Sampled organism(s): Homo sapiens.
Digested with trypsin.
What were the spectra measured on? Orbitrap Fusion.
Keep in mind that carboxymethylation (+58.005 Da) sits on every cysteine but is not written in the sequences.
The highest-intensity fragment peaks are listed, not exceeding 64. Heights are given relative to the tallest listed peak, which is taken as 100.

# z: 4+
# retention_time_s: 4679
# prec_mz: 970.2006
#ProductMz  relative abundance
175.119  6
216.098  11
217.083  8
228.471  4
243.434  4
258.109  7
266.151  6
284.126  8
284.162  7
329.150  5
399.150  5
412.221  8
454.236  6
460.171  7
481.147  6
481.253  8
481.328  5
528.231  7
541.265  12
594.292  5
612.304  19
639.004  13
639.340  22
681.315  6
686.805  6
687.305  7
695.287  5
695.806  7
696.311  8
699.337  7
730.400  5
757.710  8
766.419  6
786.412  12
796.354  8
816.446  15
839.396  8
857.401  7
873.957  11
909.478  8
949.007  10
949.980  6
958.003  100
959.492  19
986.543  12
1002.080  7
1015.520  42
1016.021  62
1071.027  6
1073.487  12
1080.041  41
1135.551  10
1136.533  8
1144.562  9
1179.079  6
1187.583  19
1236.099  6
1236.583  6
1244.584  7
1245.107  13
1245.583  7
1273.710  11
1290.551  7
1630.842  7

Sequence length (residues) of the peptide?
38 residues.

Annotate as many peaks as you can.
y(1) = 175.119, y(9) = 986.543, y(14)²⁺ = 730.400, y(16)²⁺ = 816.446, y(17)²⁺ = 873.957, y(18)²⁺ = 909.478, y(19)²⁺ = 958.003, y(19)³⁺ = 639.004, y(20)²⁺ = 1015.520, y(21)²⁺ = 1080.041, y(23)²⁺ = 1187.583, b(3) = 284.162, b(4) = 412.221, b(5) = 541.265, b(6) = 612.304, b(7) = 699.337, b(9) = 857.401, b(11) = 1073.487, y(19)-H2O²⁺ = 949.007, y(21)-H2O²⁺ = 1071.027, y(22)-NH3²⁺ = 1135.551, y(23)-NH3²⁺ = 1179.079, y(24)-NH3²⁺ = 1236.099, b(3)-H2O = 266.151, b(6)-H2O = 594.292, b(7)-H2O = 681.315, b(9)-H2O = 839.396, int. TN = 216.098, int. TD = 217.083, int. QE = 258.109, int. DPA = 284.126, int. QEA = 329.150, int. DPAD = 399.150, int. PVQE = 454.236, int. SQED = 460.171, y(19)³⁺ M+1 = 639.340, y(20)²⁺ M+1 = 1016.021

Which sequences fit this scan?
SPVQEASSATDTDTNSQEDPADTASVSSLSLSTGHTKR
Confidence: 95%
Also possible: nothing close

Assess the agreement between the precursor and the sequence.
Compared with the calculated m/z (970.2006), the error amounts to 0.0 ppm.

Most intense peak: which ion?
m/z 958.003 is assigned as y(19)²⁺, that is, the last 19 residues (PADTASVSSLSLSTGHTKR), charge 2+.

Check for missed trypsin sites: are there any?
Uncut after K37; total 1.